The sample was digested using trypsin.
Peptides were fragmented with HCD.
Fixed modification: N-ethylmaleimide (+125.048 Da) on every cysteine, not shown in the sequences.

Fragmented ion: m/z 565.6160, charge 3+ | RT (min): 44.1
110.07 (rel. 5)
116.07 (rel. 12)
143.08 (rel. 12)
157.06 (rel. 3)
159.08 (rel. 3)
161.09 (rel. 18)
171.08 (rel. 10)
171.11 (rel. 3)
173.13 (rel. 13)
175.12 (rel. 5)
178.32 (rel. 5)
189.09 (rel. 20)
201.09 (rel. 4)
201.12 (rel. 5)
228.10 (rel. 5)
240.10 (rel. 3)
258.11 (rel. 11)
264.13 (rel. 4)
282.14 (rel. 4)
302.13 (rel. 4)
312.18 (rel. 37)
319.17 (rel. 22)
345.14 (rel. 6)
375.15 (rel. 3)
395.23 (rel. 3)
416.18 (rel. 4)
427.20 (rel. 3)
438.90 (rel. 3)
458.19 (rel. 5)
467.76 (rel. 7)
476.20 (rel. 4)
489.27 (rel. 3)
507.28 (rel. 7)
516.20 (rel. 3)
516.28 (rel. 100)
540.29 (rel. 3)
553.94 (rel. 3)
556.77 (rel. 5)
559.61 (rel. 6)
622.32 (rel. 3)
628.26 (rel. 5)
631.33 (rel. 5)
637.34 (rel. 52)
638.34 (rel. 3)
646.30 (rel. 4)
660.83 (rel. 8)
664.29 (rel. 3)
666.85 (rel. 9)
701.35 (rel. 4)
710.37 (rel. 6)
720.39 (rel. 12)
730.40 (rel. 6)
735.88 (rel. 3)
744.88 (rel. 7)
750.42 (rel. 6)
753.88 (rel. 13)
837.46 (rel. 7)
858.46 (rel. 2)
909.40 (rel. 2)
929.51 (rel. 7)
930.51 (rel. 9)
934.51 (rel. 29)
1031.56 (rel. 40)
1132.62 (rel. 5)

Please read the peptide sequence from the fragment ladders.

Precursor m/z 565.6160 at 3+ works out to 1693.826 Da neutral mass.

The y series goes from the C-terminus, and its starting value is water plus a proton (19.018):
y1 175.12: +156.10 = R
y2 312.18: +137.06 = H
y3 427.20: +115.02 = D
y4 540.29: +113.09 = L/I
y5 637.34: +97.05 = P
y6 750.42: +113.08 = L/I
y7 837.46: +87.04 = S
y8 934.51: +97.05 = P
y9 1031.56: +97.05 = P
y10 1132.62: +101.06 = T
Final y -> MH+: 562.21 = a gap, not read here

b-ion ladder, read starting at the N-terminus, from a single proton (1.007):
b2 189.09: +188.08 = a mass that would fit S + T
b? 664.29: +475.20 = a gap, not read here

Across the two ladders, b 189.09 to the complement of y 1132.62: 374.13 = a gap, not read here

What the steps support is <gap 188.08><gap 374.13>TPPSLPLDHR; they leave the rest open. Each L may be isoleucine.

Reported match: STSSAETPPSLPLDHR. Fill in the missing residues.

ST weighs 188.080, for the gap of 188.08.
SSAE weighs 374.144, for the gap of 374.13.
Its calculated mass is 1693.827 Da, and the precursor gives 1693.826.

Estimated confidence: 99%
Peak annotations: 516.28: y9++, 637.34: y5, 1031.56: y9, 312.18: y2, 934.51: y8, 319.17: y5++, 189.09: b2, 161.09: a2, 173.13: int(SL-CO), 753.88: y14++, 258.11: b3-H2O, 171.08: b2-H2O, 666.85: y12++, 467.76: y8++, 744.88: y14-H2O++, 837.46: y7, 507.28: y9-H2O++, 559.61: p-H2O+++, 710.37: y13++, 750.42: y6, 345.14: b4-H2O, 175.12: y1, 201.12: int(SL), 110.07: H immonium, 631.33: y11++, 1132.62: y10, 264.13: int(PPS-H2O), 701.35: y13-H2O++, 302.13: int(AET), 282.14: int(PPS), 416.18: b5-H2O, 201.09: int(AE), 395.23: int(PPSL), 427.20: y3, 540.29: y4, 664.29: b7, 159.08: int(SA), 375.15: int(SSAE), 622.32: y11-H2O++